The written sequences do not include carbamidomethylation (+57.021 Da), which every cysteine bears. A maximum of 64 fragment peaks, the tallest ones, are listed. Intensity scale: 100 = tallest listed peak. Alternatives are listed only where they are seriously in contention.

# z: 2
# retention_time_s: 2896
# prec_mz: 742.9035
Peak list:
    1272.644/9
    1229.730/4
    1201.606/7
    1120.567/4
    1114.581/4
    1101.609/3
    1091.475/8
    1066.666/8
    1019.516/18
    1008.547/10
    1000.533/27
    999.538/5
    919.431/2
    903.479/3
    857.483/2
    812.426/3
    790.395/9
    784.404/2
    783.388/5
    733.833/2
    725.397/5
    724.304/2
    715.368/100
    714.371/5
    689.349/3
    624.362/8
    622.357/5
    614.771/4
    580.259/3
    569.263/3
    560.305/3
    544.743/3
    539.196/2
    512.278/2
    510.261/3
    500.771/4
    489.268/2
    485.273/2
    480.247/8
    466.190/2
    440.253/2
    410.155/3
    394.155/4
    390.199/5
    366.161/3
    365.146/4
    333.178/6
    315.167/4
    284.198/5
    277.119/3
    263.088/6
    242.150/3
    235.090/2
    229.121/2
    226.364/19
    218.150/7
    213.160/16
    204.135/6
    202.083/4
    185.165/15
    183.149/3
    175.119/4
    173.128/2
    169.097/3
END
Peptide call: VLASNPITEAVGN[Deamidated]AK
Conf.: 98%
Elemental formula: C64H109N17O23
Cleavages seen: 12 of 14
Protein match: Unconventional myosin-Vc (MYO5C, Q9NQX4)
Position in protein: 194-208
Organism: Homo sapiens
Neutral mass: 1483.792 Da
Order taken from the database: V1-L2, A14-K15
Peak annotations: 1000.533 y10; 213.160 b2; 185.165 a2; 1272.644 y13; 790.395 y8; 218.150 y2; 1201.606 y12; 333.178 y3; 284.198 b3; 390.199 y4; 315.167 y3-H2O; 500.771 y10++; 1114.581 y11; 903.479 y9; 560.305 y6; 689.349 y7; 489.268 y5; 485.273 b5

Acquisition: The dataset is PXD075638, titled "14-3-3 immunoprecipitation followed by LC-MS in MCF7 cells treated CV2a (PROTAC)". Organism(s): Homo sapiens. Sample conditions: strain: MCF7; material: cells; extract: pan-14-3-3 immunoprecipitation. For digestion, trypsin was used. Which instrument and fragmentation? Orbitrap Exploris 480 and HCD.